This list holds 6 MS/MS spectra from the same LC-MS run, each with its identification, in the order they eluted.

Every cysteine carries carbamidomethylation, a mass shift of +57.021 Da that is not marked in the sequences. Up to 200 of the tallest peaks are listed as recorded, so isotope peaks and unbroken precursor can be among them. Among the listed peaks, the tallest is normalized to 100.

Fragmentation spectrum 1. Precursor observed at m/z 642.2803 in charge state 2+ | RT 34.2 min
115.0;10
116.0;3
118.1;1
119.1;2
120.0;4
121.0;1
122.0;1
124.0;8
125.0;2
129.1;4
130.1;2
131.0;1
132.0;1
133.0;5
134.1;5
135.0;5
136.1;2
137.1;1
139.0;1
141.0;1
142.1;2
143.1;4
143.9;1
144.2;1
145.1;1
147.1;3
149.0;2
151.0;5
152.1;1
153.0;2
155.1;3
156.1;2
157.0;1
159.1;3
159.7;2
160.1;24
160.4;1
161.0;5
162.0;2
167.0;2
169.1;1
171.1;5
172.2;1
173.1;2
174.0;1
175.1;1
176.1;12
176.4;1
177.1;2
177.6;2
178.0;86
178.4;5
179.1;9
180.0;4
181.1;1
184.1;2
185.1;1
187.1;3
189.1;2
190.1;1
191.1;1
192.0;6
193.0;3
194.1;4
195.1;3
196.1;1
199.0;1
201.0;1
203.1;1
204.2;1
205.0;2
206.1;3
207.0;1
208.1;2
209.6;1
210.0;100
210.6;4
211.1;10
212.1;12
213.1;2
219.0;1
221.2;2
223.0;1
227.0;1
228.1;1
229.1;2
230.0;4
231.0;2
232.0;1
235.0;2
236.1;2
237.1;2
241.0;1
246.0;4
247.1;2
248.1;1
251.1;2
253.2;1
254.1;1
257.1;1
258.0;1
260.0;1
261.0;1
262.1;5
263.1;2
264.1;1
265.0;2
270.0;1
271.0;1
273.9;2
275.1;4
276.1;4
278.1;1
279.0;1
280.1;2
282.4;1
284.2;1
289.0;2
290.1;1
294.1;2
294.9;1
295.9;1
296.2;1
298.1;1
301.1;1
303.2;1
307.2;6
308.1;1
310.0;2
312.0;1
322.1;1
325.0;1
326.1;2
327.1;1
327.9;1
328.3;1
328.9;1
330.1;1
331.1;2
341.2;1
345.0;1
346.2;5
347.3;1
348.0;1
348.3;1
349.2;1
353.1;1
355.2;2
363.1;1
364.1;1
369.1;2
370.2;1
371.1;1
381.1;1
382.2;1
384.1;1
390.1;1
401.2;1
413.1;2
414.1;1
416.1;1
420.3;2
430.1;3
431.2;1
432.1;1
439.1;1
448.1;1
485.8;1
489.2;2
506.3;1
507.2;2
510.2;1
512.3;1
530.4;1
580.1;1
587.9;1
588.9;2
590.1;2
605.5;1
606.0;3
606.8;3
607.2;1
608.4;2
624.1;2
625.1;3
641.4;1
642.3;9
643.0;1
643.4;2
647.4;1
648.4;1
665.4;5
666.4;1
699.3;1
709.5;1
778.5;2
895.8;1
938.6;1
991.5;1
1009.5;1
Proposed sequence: CNACIGTSICK
Conf.: 90%
Alternative assignments: none
Bonds covered: 6 of 10
Stretches of unproven order: C1-N2, G6-I9
Annotation: y(1)-H2O = 129.1 | a(1) = 133.0 | y(1) = 147.1 | b(2) = 275.1 | y(2) = 307.2 | b(3) = 346.2 | y(6) = 665.4 | y(6) M+1 = 666.4 | y(7) = 778.5

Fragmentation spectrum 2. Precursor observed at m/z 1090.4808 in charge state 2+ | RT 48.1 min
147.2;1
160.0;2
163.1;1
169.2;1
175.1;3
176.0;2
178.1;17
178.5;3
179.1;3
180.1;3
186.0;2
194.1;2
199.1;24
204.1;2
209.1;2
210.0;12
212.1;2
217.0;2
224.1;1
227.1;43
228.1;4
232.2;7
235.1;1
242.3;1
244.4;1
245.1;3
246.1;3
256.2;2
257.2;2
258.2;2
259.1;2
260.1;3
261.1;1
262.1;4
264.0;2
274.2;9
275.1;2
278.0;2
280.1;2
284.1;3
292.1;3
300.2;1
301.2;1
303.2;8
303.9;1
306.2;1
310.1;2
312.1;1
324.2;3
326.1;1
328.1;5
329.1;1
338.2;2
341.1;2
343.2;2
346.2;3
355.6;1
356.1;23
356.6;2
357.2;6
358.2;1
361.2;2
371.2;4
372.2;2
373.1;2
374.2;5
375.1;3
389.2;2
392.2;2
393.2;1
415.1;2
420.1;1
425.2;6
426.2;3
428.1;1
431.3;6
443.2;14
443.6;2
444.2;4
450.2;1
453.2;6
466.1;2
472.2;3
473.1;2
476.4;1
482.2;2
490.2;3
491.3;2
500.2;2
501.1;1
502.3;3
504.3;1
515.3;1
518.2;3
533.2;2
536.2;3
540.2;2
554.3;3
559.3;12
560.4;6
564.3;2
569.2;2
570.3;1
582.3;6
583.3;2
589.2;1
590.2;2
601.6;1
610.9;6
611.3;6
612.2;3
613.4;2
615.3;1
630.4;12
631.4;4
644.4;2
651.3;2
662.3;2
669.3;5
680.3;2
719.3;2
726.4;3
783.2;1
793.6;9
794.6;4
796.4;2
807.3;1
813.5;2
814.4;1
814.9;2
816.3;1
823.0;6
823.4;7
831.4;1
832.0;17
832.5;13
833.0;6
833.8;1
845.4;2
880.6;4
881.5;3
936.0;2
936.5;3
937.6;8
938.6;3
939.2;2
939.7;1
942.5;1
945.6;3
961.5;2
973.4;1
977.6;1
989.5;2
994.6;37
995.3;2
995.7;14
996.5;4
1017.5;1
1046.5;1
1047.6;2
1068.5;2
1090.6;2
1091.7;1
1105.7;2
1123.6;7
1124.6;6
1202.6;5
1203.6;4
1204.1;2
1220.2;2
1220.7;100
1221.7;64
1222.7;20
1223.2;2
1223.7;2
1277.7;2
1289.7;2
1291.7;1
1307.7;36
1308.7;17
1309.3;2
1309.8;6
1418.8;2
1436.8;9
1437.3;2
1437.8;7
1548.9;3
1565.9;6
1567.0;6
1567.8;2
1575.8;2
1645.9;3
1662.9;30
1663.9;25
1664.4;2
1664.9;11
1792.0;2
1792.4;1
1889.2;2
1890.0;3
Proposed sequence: GSFPEPEESPEGGSYAGAQAGR
Conf.: 99%
Alternative assignments: none
Bonds covered: 17 of 21
Stretches of unproven order: G1-P4, G21-R22
Annotation: y(2) = 232.2 | b(3)-H2O = 274.2 | y(3) = 303.2 | y(4) = 431.3 | y(5) = 502.3 | y(6) = 559.3 | y(6) M+1 = 560.4 | y(13)^2+ = 610.9 | y(7) = 630.4 | y(7) M+1 = 631.4 | b(7)-H2O = 726.4 | y(8) = 793.6 | y(8) M+1 = 794.6 | y(17)^2+ = 832.0 | y(9) = 880.6 | y(9) M+1 = 881.5 | y(10) = 937.6 | y(10) M+1 = 938.6 | y(11) = 994.6 | y(12)-H2O = 1105.7 | y(12) = 1123.6 | y(12) M+1 = 1124.6 | y(13)-H2O = 1202.6 | y(13) = 1220.7 | y(13) M+1 = 1221.7 | y(14)-H2O = 1289.7 | y(14) = 1307.7 | y(14) M+1 = 1308.7 | y(15) = 1436.8 | y(16)-NH3 = 1548.9 | y(16) = 1565.9 | y(16) M+1 = 1567.0 | y(17)-NH3 = 1645.9 | y(17) = 1662.9 | y(17) M+1 = 1663.9 | y(18) = 1792.0

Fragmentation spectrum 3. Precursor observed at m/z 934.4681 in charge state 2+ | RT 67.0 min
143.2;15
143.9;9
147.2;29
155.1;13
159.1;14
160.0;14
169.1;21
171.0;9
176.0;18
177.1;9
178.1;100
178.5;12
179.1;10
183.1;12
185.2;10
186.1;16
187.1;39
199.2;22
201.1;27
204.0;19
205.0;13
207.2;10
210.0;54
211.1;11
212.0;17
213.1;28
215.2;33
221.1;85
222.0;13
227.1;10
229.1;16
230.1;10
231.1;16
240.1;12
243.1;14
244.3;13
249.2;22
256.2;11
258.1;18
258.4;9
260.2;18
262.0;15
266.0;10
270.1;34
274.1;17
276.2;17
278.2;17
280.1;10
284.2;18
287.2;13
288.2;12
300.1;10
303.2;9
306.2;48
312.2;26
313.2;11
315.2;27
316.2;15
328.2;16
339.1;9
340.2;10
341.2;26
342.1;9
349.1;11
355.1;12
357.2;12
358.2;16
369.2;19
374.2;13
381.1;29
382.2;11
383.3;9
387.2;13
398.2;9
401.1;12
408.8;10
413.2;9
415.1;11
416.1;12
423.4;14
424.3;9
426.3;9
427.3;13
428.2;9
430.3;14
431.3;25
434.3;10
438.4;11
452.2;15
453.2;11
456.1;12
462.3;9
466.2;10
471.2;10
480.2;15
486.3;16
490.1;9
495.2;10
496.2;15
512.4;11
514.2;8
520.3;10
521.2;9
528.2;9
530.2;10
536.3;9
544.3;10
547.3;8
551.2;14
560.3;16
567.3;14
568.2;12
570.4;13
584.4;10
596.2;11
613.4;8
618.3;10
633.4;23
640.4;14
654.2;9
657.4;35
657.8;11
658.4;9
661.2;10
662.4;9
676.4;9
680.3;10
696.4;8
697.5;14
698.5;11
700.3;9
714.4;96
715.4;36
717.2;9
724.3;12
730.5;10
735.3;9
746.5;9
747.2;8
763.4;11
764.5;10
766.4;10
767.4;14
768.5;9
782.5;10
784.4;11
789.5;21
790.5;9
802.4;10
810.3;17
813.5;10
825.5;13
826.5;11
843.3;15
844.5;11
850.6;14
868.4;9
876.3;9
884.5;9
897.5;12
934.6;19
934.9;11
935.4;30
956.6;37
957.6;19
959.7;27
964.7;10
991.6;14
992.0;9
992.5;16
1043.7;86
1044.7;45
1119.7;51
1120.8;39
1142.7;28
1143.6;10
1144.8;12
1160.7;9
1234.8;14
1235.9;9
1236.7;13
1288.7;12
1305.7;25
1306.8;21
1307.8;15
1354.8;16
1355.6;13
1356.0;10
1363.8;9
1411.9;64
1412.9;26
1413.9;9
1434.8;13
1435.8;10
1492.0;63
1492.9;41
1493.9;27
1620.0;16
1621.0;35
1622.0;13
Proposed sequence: VDIEGPDVSLEGPEGNLK
Conf.: 99%
Alternative assignments: none
Bonds covered: 13 of 17
Stretches of unproven order: V1-D2, P6-D7, L10-E11, N16-L17
Annotation: y(1) = 147.2 | a(2) = 187.1 | b(2) = 215.2 | b(3) = 328.2 | y(3) = 374.2 | y(4) = 431.3 | a(5) = 486.3 | y(5) = 560.3 | y(6)-NH3 = 640.4 | y(6) = 657.4 | y(7)-H2O = 696.4 | y(7)-NH3 or y(14)-H2O^2+ = 697.5 | y(7) = 714.4 | y(7) M+1 = 715.4 | b(8) = 825.5 | y(9) = 956.6 | y(9) M+1 = 957.6 | y(10) = 1043.7 | y(10) M+1 = 1044.7 | y(11) = 1142.7 | y(11) M+1 = 1143.6 | y(13) = 1354.8 | y(13) M+1 = 1355.6 | y(14) = 1411.9 | y(14) M+1 = 1412.9

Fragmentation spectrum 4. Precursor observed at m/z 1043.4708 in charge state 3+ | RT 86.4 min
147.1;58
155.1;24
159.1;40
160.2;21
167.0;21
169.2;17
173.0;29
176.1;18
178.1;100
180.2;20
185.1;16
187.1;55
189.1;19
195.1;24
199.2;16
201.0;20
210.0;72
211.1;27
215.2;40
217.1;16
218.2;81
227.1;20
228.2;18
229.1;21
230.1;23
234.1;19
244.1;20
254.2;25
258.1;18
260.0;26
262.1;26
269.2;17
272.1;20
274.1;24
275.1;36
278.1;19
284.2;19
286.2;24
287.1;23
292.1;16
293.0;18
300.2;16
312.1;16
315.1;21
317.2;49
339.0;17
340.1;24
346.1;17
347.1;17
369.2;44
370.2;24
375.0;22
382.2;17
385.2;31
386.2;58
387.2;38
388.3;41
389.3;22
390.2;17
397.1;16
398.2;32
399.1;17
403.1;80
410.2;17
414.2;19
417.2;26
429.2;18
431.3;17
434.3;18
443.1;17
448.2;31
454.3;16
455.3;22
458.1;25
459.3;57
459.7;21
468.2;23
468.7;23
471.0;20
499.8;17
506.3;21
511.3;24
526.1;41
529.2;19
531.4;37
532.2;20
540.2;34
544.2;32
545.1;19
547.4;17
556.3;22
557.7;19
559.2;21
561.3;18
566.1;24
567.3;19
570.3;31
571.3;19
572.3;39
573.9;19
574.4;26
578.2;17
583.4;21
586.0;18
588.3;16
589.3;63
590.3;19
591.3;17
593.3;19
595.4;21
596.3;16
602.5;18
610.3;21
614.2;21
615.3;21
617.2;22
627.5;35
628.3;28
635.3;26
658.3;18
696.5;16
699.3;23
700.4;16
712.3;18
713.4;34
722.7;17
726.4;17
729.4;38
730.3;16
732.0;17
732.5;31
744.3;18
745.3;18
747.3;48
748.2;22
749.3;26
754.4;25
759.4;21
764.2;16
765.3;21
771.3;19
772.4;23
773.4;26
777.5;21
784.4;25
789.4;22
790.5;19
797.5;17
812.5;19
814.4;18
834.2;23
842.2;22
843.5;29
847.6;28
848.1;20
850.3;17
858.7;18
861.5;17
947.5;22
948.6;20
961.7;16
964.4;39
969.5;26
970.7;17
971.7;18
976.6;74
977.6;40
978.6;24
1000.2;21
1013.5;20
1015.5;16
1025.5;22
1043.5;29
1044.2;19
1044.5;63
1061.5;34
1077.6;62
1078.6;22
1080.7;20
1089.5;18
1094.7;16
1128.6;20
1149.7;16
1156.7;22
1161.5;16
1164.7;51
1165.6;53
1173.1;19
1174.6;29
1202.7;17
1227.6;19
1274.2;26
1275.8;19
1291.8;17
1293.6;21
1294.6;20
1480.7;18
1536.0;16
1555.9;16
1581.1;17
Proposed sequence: CNQWSALSGGILTCTGEESTEDCIAAVAK
Conf.: 99%
Alternative assignments: none
Bonds covered: 18 of 28
Stretches of unproven order: C1-N2, S5-A6, L7-S8, L12-E17, E21-D22
Annotation: y(1) = 147.1 | immonium W = 159.1 | y(2) = 218.2 | b(2) = 275.1 | y(3) = 317.2 | b(3)-H2O = 385.2 | y(4) = 388.3 | b(3) = 403.1 | y(5) = 459.3 | y(6) = 572.3 | b(4) = 589.3 | b(4) M+1 = 590.3 | b(5)-H2O = 658.3 | y(7) = 732.5 | b(6) = 747.3 | b(6) M+1 = 748.2 | b(8) = 947.5 | y(9) = 976.6 | y(9) M+1 = 977.6 | b(10) = 1061.5 | y(10) = 1077.6 | y(10) M+1 = 1078.6 | y(11) = 1164.7 | b(11) = 1174.6 | y(12) = 1293.6 | y(12) M+1 = 1294.6

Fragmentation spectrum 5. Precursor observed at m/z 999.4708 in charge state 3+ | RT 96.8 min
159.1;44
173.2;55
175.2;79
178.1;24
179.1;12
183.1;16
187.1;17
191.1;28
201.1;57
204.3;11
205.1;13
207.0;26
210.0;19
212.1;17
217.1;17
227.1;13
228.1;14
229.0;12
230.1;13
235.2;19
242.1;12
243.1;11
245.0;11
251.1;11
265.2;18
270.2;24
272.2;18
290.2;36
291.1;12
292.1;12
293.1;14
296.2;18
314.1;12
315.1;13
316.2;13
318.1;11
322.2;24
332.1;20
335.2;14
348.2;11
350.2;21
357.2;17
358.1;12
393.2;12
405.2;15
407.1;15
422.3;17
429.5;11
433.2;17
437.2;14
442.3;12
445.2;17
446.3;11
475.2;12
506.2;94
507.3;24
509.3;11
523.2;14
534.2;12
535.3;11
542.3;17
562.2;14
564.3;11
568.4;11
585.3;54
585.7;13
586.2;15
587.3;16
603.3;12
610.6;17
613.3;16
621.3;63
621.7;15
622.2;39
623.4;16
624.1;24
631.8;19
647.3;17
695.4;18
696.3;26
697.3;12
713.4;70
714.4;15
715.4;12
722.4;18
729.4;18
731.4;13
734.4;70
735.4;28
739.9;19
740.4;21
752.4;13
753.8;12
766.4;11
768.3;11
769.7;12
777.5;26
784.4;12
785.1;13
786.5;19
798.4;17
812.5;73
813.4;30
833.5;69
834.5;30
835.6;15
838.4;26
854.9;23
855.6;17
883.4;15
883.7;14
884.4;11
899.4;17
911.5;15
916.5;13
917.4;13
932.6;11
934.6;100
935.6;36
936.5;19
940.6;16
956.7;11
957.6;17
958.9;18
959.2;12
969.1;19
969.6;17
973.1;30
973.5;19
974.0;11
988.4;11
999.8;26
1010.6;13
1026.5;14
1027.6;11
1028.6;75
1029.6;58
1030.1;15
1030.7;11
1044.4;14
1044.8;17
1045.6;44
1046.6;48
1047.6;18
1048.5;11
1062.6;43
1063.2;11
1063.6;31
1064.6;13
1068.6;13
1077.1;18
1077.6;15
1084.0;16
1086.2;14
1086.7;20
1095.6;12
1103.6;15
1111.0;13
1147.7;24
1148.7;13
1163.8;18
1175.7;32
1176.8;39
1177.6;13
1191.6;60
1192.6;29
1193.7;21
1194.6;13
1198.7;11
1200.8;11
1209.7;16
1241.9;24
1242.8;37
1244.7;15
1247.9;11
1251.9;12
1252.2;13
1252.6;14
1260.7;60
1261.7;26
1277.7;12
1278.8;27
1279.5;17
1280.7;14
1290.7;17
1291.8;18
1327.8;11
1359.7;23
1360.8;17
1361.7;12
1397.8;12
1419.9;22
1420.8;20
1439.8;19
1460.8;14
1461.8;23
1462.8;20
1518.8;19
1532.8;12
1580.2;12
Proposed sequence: SFLEDHGLEYSVTVEDLQTVLDSEDR
Conf.: 99%
Alternative assignments: none
Bonds covered: 19 of 25
Stretches of unproven order: S1-F2, D5-H6, S11-T13, V14-E15, S23-E24
Annotation: y(1) = 175.2 | b(2) = 235.2 | y(2)-H2O = 272.2 | y(2) = 290.2 | b(3) = 348.2 | y(4) = 506.2 | y(4) M+1 = 507.3 | y(5)-H2O = 603.3 | y(5) = 621.3 | b(6) = 729.4 | y(6) = 734.4 | y(6) M+1 = 735.4 | b(13)^2+ = 739.9 | b(7) = 786.5 | y(7) = 833.5 | y(7) M+1 = 834.5 | b(8) = 899.4 | b(16)^2+ = 911.5 | y(8)-H2O = 916.5 | y(8) = 934.6 | y(8) M+1 = 935.6 | b(9) = 1028.6 | b(9) M+1 = 1029.6 | y(9) = 1062.6 | y(10) = 1175.7 | b(10) = 1191.6 | b(10) M+1 = 1192.6 | y(22)^2+ = 1260.7 | y(11) = 1290.7 | b(12)-H2O = 1359.7 | b(12)-H2O M+1 = 1360.8 | y(13) = 1518.8

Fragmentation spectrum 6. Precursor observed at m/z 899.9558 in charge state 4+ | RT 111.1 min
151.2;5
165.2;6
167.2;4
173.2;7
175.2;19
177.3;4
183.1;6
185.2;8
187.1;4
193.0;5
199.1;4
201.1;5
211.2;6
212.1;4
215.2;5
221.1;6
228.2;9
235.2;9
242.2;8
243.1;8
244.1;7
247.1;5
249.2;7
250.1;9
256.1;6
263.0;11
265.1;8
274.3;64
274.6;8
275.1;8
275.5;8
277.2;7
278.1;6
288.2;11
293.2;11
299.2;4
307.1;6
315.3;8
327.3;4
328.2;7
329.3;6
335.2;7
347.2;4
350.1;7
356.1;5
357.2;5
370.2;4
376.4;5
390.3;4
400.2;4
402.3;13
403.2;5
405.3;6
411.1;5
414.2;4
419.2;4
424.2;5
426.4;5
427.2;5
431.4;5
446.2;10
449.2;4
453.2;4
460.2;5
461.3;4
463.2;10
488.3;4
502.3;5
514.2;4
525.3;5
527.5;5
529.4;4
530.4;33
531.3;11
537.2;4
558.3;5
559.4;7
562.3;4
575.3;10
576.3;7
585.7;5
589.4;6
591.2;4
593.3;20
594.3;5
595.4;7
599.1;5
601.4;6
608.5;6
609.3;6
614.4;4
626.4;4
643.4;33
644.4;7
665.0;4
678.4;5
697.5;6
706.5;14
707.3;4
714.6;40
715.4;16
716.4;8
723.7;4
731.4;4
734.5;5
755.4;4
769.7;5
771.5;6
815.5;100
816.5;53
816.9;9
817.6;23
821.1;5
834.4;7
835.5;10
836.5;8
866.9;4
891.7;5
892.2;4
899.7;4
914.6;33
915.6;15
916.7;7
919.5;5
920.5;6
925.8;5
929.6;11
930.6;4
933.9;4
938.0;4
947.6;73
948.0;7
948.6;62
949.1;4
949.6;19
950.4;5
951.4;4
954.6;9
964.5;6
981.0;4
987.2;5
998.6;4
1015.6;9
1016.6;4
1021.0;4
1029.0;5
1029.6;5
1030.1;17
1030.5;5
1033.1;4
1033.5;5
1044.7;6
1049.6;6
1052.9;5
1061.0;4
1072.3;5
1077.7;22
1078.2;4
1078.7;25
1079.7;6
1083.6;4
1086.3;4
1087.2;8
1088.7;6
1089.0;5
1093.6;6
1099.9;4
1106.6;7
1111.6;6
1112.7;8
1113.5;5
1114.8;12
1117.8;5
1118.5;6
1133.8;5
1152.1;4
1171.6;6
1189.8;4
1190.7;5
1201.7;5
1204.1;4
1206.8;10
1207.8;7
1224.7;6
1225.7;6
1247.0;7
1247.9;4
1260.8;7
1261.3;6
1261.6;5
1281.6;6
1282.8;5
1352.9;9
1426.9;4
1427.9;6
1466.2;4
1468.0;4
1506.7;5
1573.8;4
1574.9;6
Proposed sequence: DSADGFLKIPSKMDFELYLGYEYVTALQNLR
Conf.: 99%
Alternative assignments: none
Bonds covered: 19 of 30
Stretches of unproven order: D1-A3, D4-G5, S11-L19
Annotation: y(1) = 175.2 | b(2)-H2O = 185.2 | b(3) = 274.3 | y(2) = 288.2 | y(3) = 402.3 | y(3) M+1 = 403.2 | b(5) = 446.2 | y(4) = 530.4 | y(4) M+1 = 531.3 | b(6)-H2O = 575.3 | b(6) = 593.3 | b(6) M+1 = 594.3 | y(5) = 643.4 | y(5) M+1 = 644.4 | b(7) = 706.5 | b(7) M+1 = 707.3 | y(6) = 714.6 | y(6) M+1 = 715.4 | y(7) = 815.5 | y(7) M+1 = 816.5 | b(8) = 834.4 | y(8) = 914.6 | y(8) M+1 = 915.6 | b(9)-H2O = 929.6 | b(9) = 947.6 | b(10) = 1044.7 | y(9) = 1077.7 | b(20)^2+ = 1114.8 | y(10) = 1206.8 | y(10) M+1 = 1207.8 | y(12) = 1426.9

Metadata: The digestion used trypsin. The fragmentation method was HCD. The fragment scans are low resolution (about ±0.5 m/z).